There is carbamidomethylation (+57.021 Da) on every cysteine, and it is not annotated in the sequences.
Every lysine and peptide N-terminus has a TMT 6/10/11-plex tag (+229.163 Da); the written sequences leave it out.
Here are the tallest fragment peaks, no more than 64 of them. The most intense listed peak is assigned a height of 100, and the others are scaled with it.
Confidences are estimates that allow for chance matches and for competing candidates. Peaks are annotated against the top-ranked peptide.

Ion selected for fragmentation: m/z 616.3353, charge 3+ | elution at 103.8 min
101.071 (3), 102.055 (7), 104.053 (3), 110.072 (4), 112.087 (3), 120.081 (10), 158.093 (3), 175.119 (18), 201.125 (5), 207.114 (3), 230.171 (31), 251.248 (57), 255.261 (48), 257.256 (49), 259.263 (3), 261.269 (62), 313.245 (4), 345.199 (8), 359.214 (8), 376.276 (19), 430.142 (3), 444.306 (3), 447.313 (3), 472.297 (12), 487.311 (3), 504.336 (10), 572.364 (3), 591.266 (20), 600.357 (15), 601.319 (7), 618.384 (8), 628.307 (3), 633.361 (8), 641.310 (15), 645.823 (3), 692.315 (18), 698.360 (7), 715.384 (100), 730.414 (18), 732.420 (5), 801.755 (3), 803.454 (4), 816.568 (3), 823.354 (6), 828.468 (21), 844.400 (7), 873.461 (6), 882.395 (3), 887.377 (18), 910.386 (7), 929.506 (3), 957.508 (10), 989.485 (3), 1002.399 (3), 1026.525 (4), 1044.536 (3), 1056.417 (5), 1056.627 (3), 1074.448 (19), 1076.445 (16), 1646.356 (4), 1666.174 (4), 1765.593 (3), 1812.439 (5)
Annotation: y1 = 376.28, y2 = 504.34, y3 = 618.38, y4 = 732.42, y5 = 803.45, b1 = 359.21, b2 = 472.30, b3 = 600.36, b4 = 715.38, b5 = 828.47, b6 = 957.51, b7 = 1044.54, y2-NH3 = 487.31, y6-NH3 = 873.46, b4-NH3 = 698.36, b7-H2O = 1026.53, a2 = 444.31, a3 = 572.36, imm Q = 101.07, imm E = 102.06, tag ion = 230.17
Best hit: ELQDLESANNQK
Certainty: 99%
PTMs: only the fixed ones
Monoisotopic mass: 1845.9838 Da
Explained intensity: 36%
Cleavages seen: 11 of 11
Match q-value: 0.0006
Precursor neutral mass: 1845.984 Da
Residues whose order the peaks leave open: none

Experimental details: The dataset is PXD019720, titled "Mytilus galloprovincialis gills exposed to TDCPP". Origin (species): Mytilus galloprovincialis. Recorded for this sample: run type: fraction series; material: gills; mixed conditions: control, solvent control (acetone) and TDCPP 10 µg/L at 7 and 28 days; extract: high pH reversed-phase peptide fraction; fraction: fraction 3. The proteins underwent trypsin digestion. Spectrometer: LTQ Orbitrap Elite.